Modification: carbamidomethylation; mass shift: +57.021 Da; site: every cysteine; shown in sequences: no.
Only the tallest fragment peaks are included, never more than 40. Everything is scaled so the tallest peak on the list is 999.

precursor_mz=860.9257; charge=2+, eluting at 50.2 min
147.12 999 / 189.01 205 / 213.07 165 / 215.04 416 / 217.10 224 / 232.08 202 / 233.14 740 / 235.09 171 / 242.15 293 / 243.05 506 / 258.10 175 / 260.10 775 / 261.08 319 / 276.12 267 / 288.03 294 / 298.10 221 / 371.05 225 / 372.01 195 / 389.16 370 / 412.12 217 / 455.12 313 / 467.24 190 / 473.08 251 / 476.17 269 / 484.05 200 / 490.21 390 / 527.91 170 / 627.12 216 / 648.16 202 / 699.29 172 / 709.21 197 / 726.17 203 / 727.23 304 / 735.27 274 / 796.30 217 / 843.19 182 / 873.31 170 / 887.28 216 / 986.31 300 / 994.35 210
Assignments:
147.12,y1
233.14,a2
242.15,y2-H2O
243.05,b2-H2O
260.10,y2
371.05,y3-H2O
389.16,y3
476.17,b4 or y4
648.16,y6
699.29,a6
709.21,b6-H2O
727.23,b6
735.27,y7
887.28,b7
986.31,b8
994.35,y9
Assignment: LFTNNHCVSTASELK
Conf.: 0.99
Alternatives: none close
Chemical formula: C73H117N21O25S | Precursor error: +6.9 ppm | Intensity explained: 52% | Backbone bonds with an ion: 7 of 14 | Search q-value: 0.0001 | From protein: Leucine aminopeptidase-related protein (VC_A0812, Q9KLD4) | Protein positions: 186-200 | Observed mass: 1719.837 Da

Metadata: Species in the dataset: Vibrio cholerae O1 biovar El Tor str. N16961 and Vibrio phage ICP1_2006_E. Sample conditions: strain: ICP1_2006_Dha_E deltaCRISPR deltacas2-3; material: purified ICP1 virions; genotype: PLE-negative host; treatment: infection with ICP1_2006_Dha_E deltaCRISPR deltacas2-3 at MOI 2.5. Cleaved with trypsin. Tandem mass spectra were obtained on Orbitrap Fusion Lumos by means of HCD fragmentation. Expect fragment mass errors of up to 0.5 m/z.